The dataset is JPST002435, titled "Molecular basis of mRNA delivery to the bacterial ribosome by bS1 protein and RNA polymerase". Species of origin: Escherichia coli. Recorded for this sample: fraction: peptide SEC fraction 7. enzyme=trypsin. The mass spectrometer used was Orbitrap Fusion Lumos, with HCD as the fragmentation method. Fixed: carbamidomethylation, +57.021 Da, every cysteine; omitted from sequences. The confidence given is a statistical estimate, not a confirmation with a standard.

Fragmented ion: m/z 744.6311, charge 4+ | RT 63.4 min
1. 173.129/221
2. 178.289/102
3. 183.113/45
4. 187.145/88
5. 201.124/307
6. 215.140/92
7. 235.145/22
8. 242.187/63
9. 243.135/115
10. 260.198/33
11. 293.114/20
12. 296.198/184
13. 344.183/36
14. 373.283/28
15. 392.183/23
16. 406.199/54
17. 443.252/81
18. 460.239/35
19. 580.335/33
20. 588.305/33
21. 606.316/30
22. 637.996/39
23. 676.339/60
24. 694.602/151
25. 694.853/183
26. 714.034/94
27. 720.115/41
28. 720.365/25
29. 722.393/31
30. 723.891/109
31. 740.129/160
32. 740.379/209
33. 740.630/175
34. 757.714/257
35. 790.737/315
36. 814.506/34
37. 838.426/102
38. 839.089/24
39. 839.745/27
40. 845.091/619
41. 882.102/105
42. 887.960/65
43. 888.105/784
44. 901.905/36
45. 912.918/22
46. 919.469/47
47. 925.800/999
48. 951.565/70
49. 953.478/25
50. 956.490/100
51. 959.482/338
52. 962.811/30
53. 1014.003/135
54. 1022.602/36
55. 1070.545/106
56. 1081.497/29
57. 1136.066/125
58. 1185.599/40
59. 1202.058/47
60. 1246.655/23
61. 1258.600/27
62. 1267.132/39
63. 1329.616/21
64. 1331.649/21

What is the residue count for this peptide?
Its length is 26 residues.

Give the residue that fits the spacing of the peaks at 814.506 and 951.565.
The two peaks differ by 137.059; this matches histidine (H), residue mass 137.059.

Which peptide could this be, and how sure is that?
VTIEYVMLDHVNDGTEHAHQLAELLK
P(correct): 99%

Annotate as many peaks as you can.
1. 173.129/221 a2
2. 178.289/102 ?
3. 183.113/45 b2-18
4. 187.145/88 y3(2+)
5. 201.124/307 b2
6. 215.140/92 internal-TI
7. 235.145/22 ?
8. 242.187/63 y2-18
9. 243.135/115 internal-IE
10. 260.198/33 y2
11. 293.114/20 internal-EY
12. 296.198/184 b3-18
13. 344.183/36 internal-TIE
14. 373.283/28 y3
15. 392.183/23 internal-EYV
16. 406.199/54 internal-IEY
17. 443.252/81 b4
18. 460.239/35 ?
19. 580.335/33 y10(2+)
20. 588.305/33 b5-18
21. 606.316/30 b5
22. 637.996/39 y17(3+)
23. 676.339/60 y18(3+)
24. 694.602/151 y24(4+)
25. 694.853/183 y24(4+)+i
26. 714.034/94 y19(3+)
27. 720.115/41 ?
28. 720.365/25 ?
29. 722.393/31 ?
30. 723.891/109 y13(2+)
31. 740.129/160 precursor-18(4+)
32. 740.379/209 precursor-17(4+)
33. 740.630/175 precursor-17(4+)+i
34. 757.714/257 y20(3+)
35. 790.737/315 y21(3+)
36. 814.506/34 y7
37. 838.426/102 y15(2+)
38. 839.089/24 ?
39. 839.745/27 ?
40. 845.091/619 y22(3+)
41. 882.102/105 ?
42. 887.960/65 y16(2+)
43. 888.105/784 y23(3+)
44. 901.905/36 ?
45. 912.918/22 ?
46. 919.469/47 ?
47. 925.800/999 y24(3+)
48. 951.565/70 y8
49. 953.478/25 ?
50. 956.490/100 y17(2+)
51. 959.482/338 y25(3+)
52. 962.811/30 ?
53. 1014.003/135 y18(2+)
54. 1022.602/36 y9
55. 1070.545/106 y19(2+)
56. 1081.497/29 b19(2+)
57. 1136.066/125 y20(2+)
58. 1185.599/40 y21(2+)
59. 1202.058/47 ?
60. 1246.655/23 ?
61. 1258.600/27 ?
62. 1267.132/39 y22(2+)
63. 1329.616/21 ?
64. 1331.649/21 y23(2+)